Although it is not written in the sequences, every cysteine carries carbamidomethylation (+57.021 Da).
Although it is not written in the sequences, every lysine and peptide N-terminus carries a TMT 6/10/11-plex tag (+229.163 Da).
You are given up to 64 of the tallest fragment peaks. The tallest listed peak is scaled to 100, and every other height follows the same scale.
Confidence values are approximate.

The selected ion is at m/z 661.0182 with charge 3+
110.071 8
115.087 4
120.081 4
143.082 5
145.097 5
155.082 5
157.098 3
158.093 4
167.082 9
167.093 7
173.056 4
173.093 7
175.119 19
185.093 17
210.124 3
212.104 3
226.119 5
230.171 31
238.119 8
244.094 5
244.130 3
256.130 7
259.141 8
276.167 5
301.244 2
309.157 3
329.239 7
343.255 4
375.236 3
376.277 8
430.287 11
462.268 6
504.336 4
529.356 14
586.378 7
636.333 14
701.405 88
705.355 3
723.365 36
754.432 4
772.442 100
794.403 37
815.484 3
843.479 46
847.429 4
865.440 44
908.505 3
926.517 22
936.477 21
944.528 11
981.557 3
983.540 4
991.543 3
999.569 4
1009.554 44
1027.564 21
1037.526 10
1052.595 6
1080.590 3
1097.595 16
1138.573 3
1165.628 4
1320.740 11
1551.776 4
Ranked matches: {"VTVGDAATTAAASSSSVTR": "99%"}
Modified residues: only the fixed ones; Calculated mass: 1980.0327 Da; Precursor mass error: +0.1 ppm; Share of listed intensity explained: 78%; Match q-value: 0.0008; From protein: Zinc finger and BTB domain-containing protein 21 (ZBTB21, Q9ULJ3); Protein positions: 446-464; Species: Homo sapiens; Measured neutral mass: 1980.033 Da
What each peak is: internal AA-CO = 115.087; internal AA = 143.082; internal AT-CO = 145.097; internal AT-H2O = 155.082; internal VG = 157.098; y_1-NH3 = 158.093; internal GD = 173.056; internal AT = 173.093; y_1 = 175.119; internal AAT-H2O = 226.119; cleaved tag = 230.171; internal GDA = 244.094; internal AAT = 244.130; y_2-NH3 = 259.141; y_2 = 276.167; a_1 = 301.244; b_1 = 329.239; y_3 = 375.236; b_2 = 430.287; y_4 = 462.268; b_3 = 529.356; b_4 = 586.378; y_6 = 636.333; b_5 = 701.405; y_7-H2O = 705.355; y_7 = 723.365; b_6-H2O = 754.432; b_6 = 772.442; y_8 = 794.403; a_7 = 815.484; b_7 = 843.479; y_9-H2O = 847.429; y_9 = 865.440; b_8-H2O = 926.517; y_10 = 936.477; b_8 = 944.528; b_9-H2O = 1027.564; y_11 = 1037.526; y_12 = 1138.573; y_17 = 1551.776

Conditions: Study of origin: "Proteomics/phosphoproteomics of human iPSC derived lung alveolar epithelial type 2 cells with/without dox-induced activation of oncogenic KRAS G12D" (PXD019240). Sampled organism(s): Homo sapiens. Sample conditions: strain: iPSC line with NKX2-1 GFP and SFTPC tdTomato reporters; material: iPSC-derived alveolar epithelial type 2 cells; genotype: doxycycline-inducible KRAS G12D in AAVS1; extract: whole proteome; tmt mix: doxycycline vs vehicle. Cleaved with trypsin. Mass spectrometer: Q Exactive HF-X. Fragments with a clear isotope pattern were recalculated as singly charged ions.